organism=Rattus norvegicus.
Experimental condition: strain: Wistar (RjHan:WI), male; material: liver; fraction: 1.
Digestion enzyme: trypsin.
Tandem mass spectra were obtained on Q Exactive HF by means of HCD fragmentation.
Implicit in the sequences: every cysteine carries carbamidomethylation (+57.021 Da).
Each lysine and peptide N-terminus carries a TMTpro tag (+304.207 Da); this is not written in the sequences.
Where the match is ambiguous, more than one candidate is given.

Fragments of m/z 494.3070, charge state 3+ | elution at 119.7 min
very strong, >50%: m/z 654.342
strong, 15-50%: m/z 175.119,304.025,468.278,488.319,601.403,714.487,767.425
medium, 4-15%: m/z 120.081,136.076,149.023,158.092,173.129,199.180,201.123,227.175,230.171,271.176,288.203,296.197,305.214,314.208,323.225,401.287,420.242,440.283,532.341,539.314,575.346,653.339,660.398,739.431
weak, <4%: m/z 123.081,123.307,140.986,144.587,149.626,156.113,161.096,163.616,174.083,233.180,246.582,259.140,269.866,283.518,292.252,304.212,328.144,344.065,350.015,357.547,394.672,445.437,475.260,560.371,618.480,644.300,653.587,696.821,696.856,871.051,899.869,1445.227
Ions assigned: 175.119 = y1 +R, 288.203 = y2 +L, 401.287 = y3 +L, 488.319 = y4 +S, 601.403 = y5 +L, 714.487 = y6 +I, 468.278 = b1 +Y, 539.314 = b2 +A, 654.342 = b3 +D, 767.425 = b4 +I, 158.092 = y1-NH3, 271.176 = y2-NH3, 440.283 = a1, 739.431 = a4, 173.129 = int. LS-CO, 199.180 = int. II-CO, 201.123 = int. LS, 227.175 = int. II, 296.197 = int. ILS-H2O, 314.208 = int. ILS, 136.076 = imm. Y, 305.214 = tag ion
Peptide matches:
1. YADIILSLLR - 99%
Formula: C63[13C]7H118N14[15N]2O18
Mass error: +0.4 ppm
Explained intensity: 67%
Cleavages seen: 9 of 9
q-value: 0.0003
Measured neutral mass: 1479.899 Da
Residues the ladder does not order: none